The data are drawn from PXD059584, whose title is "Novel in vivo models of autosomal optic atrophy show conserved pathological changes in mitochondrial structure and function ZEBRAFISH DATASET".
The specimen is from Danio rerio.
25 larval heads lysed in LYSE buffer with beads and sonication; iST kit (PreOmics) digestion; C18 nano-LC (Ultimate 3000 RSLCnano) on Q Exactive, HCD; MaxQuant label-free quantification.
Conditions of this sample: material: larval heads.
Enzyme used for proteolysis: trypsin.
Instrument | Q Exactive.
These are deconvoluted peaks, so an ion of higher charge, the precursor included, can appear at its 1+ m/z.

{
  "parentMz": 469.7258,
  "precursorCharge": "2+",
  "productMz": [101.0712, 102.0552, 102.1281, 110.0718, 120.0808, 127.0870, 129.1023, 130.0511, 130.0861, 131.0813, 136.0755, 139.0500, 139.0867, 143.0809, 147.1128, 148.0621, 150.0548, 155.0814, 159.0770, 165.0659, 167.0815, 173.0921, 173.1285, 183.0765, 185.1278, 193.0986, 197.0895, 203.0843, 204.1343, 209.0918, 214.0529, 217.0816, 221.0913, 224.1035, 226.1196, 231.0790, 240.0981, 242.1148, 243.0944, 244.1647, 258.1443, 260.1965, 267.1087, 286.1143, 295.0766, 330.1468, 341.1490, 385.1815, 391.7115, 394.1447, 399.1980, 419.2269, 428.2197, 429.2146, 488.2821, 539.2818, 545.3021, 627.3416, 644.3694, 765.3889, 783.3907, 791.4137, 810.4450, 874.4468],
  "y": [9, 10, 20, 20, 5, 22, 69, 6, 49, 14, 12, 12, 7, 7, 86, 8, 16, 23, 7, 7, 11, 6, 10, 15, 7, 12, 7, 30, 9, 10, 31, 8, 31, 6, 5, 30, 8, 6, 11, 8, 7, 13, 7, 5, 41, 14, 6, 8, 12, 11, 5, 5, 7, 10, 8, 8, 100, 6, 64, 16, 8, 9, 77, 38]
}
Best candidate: M[+15.9949]M[+15.9949]VGNNLK
Certainty: very high, 99%
Modified residues: oxidation on M1 and oxidation on M2 | Calculated mass: 937.4361 Da | Precursor mass error: +1.0 ppm | Intensity explained: 45% | Cleavages seen: 6 of 7 | Measured neutral mass: 937.437 Da | Order not fixed by the main ion series: none
Labelled peaks: [(129.1023, "y1-H2O"), (130.0861, "y1-NH3"), (147.1128, "y1"), (231.0790, "b2-CH4SO"), (260.1965, "y2"), (286.1143, "internal GNN"), (295.0766, "b2"), (330.1468, "b3-CH4SO"), (385.1815, "internal VGNN"), (394.1447, "b3"), (399.1980, "internal GNNL"), (488.2821, "y4"), (545.3021, "y5"), (627.3416, "y6-NH3"), (644.3694, "y6"), (791.4137, "y7")]